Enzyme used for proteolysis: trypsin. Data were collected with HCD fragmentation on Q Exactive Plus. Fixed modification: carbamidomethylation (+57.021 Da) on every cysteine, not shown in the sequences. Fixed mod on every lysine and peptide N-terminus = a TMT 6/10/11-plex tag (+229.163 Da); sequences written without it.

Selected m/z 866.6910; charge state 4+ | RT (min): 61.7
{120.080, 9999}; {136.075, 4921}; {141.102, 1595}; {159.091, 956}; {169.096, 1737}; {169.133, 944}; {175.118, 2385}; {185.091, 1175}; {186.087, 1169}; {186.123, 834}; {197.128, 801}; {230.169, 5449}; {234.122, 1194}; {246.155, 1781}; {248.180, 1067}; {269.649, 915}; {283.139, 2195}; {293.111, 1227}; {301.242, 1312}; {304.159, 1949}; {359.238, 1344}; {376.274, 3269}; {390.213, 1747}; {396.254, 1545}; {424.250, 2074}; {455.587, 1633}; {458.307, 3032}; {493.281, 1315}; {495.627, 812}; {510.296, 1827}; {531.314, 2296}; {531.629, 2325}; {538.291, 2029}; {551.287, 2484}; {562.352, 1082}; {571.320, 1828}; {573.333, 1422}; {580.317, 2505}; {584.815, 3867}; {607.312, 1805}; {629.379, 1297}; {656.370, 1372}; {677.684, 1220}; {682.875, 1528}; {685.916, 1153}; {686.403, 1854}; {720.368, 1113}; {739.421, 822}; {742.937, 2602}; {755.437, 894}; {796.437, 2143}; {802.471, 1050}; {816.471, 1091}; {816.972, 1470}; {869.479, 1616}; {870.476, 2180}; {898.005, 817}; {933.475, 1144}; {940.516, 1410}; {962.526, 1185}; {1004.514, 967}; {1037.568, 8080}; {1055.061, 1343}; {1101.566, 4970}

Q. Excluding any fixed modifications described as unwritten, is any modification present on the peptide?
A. Yep: oxidation on P5 and oxidation on M21.

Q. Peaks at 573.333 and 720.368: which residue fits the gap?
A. Delta = 147.035; match: methionine (M) with oxidation (residue mass 147.035).

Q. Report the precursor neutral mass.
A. Subtract 1.00728 from the m/z and multiply the result by 4: 3462.735 Da.

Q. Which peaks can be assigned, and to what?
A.
- 120.080: imm(F)
- 136.075: imm(Y)
- 141.102: internal PA-CO
- 169.096: internal PA
- 169.133: internal PV-CO
- 175.118: y1
- 186.087: internal AN
- 197.128: internal PV
- 230.169: cleaved tag
- 246.155: y2
- 269.649: b3++
- 283.139: internal PAN
- 293.111: internal YE
- 359.238: y3
- 390.213: b6+++
- 396.254: a2
- 424.250: b2
- 455.587: b8+++
- 458.307: y4
- 493.281: b9+++
- 510.296: a3
- 538.291: b3
- 551.287: y10++
- 571.320: internal PVLNF
- 573.333: y5
- 580.317: b11+++
- 584.815: b6++
- 656.370: y6-CH4SO
- 677.684: b13+++
- 682.875: b8++
- 720.368: y6
- 739.421: b9++
- 755.437: y7-CH4SO
- 796.437: b10++
- 869.479: y8-CH4SO
- 933.475: y8
- 940.516: y9-CH4SO
- 1004.514: y9
- 1037.568: y10-CH4SO
- 1101.566: y10

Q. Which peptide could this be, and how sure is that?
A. GHNCP(+15.99)KPVLNFYEANFPANVM(+15.99)DVIAR
Match confidence: 85%

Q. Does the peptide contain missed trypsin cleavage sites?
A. The peptide contains none.